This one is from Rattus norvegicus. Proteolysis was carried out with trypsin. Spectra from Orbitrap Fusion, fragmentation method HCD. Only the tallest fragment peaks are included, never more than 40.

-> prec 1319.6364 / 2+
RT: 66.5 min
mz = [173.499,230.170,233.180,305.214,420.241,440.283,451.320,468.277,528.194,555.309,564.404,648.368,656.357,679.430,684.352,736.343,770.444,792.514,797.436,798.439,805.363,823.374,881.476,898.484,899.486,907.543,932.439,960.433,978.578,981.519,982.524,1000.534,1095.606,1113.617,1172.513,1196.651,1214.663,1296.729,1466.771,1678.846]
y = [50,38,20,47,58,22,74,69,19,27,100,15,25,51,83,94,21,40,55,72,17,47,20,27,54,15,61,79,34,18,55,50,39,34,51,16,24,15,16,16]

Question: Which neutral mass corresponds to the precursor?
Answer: That works out to 2637.258 Da: (m/z − 1.00728) × 2.

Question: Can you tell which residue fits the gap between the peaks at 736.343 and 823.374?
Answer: With a residue mass of 87.032, serine (S) matches the gap of 87.031.

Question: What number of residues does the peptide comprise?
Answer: 19 residues.

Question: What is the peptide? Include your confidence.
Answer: (tmtpro)-DGSGDSHPDFPEDADIDLK(tmtpro)
Est. probability: 0.99

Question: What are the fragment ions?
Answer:
305.214 → tag ion
420.241 → b1
451.320 → y1
528.194 → internal PEDAD
564.404 → y2
679.430 → y3
736.343 → b5
792.514 → y4
805.363 → b6-H2O
823.374 → b6
907.543 → y5
932.439 → a7
960.433 → b7
978.578 → y6
1172.513 → b9
1466.771 → y10
1678.846 → y12

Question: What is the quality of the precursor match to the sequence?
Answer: Calculation gives m/z 1319.6419, hence an error of -4.1 ppm.

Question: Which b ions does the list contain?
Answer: b1, b5, b6, b7 and b9.